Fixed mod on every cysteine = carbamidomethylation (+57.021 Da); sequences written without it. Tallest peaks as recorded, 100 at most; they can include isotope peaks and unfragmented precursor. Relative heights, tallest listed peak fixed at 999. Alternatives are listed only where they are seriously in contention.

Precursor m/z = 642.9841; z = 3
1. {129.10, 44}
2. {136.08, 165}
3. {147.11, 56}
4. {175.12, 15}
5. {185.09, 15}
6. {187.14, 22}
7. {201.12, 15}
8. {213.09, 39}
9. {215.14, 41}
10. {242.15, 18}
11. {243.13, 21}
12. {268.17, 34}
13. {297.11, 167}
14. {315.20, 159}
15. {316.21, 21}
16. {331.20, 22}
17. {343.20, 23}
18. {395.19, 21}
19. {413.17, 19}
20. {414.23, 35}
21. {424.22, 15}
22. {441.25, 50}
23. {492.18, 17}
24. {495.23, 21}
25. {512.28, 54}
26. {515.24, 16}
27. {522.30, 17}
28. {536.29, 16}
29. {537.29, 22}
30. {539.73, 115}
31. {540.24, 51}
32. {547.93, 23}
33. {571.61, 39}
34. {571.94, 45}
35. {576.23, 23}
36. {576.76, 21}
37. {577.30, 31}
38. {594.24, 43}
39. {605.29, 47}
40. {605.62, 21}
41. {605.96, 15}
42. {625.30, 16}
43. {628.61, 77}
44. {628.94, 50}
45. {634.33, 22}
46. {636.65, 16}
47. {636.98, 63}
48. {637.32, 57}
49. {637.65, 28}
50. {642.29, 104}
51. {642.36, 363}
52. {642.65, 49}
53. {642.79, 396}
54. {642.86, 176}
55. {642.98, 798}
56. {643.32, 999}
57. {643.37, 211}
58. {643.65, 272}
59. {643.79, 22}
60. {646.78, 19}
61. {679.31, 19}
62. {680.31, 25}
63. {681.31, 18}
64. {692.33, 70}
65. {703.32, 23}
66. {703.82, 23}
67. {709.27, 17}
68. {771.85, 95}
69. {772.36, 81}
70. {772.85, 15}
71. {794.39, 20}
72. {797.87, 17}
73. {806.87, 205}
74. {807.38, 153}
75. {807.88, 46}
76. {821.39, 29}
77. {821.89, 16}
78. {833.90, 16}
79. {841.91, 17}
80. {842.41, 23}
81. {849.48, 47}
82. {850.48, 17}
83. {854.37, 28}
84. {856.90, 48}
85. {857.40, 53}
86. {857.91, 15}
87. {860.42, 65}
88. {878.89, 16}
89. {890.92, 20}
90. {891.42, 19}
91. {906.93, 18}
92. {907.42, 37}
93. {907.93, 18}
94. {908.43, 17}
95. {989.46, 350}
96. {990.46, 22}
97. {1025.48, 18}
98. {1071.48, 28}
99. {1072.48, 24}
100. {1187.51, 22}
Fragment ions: 147.11 -> y1; 315.20 -> y3; 854.37 -> y7; 539.73 -> y9++; 646.78 -> y11++; 703.32 -> y12++; 771.85 -> y13++; 821.39 -> y14++; 547.93 -> y14+++; 571.61 -> y15+++; 907.42 -> y16++; 605.29 -> y16+++; 215.14 -> b2; 522.30 -> b5; 849.48 -> b8; 537.29 -> b10++; 806.87 -> b14++; 890.92 -> b16++; 129.10 -> y1-H2O; 201.12 -> y2-NH3; 268.17 -> b3-H2O; 797.87 -> b14-H2O++; 187.14 -> a2; 636.98 -> precursor-H2O+++; 642.98 -> precursor+++; 136.08 -> Imm-Y; 316.21 -> y3 iso1; 540.24 -> y9++ iso1; 571.94 -> y15+++ iso1; 605.62 -> y16+++ iso1; 605.96 -> y16+++ iso2; 637.32 -> precursor-H2O+++ iso1; 637.65 -> precursor-H2O+++ iso2; 643.32 -> precursor+++ iso1; 643.65 -> precursor+++ iso2; 703.82 -> y12++ iso1; 772.36 -> y13++ iso1; 772.85 -> y13++ iso2; 807.38 -> b14++ iso1; 807.88 -> b14++ iso2; 821.89 -> y14++ iso1; 850.48 -> b8 iso1; 891.42 -> b16++ iso1
Candidate sequences:
* LTAVHLVDSHYCTDPAK	confident, 99%
Chemical formula: C84H131N23O27S
Monoisotopic mass: 1925.9305 Da
Cleavages seen: 10 of 16
Neutral mass: 1925.930 Da

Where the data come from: Experimental condition: run type: standard. For these spectra the fragmentation method was HCD. Material: synthetic peptides.